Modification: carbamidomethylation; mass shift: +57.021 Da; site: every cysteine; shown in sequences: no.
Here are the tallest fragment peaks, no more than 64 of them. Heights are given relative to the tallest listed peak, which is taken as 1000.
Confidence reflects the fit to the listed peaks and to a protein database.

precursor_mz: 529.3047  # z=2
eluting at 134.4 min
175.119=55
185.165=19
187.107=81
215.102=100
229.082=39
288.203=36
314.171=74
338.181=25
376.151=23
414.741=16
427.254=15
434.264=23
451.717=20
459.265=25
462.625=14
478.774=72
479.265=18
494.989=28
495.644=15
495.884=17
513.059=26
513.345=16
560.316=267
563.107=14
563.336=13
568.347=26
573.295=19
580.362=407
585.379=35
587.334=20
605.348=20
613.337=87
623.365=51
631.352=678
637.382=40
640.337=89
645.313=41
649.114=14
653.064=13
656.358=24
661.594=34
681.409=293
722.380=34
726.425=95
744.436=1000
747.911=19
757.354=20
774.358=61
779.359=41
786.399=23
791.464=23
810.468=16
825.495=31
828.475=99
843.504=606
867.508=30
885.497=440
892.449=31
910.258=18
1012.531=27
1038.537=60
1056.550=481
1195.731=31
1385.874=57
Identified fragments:
m/z 175.12: y1 +R
m/z 459.27: y4 +NAV
m/z 560.32: y5 +T
m/z 631.35: y6 +A
m/z 744.44: y7 +L
m/z 843.50: y8 +V
m/z 215.10: b2 +DV
m/z 314.17: b3 +V
m/z 427.25: b4 +L
m/z 613.34: y6-H2O
m/z 726.43: y7-H2O
m/z 825.50: y8-H2O
m/z 187.11: a2
Interpretation: DVVLATNAVR (0.99)
Modifications: none
Elemental formula: C45H80N14O15
Bond coverage: 6 of 9
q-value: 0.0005
Measured neutral mass: 1056.595 Da
Order not shown by the fragments: D1-V2, N7-V9

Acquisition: The sample analysed here came from Physcomitrium patens. The digestion used trypsin. Spectra from LTQ Orbitrap Velos.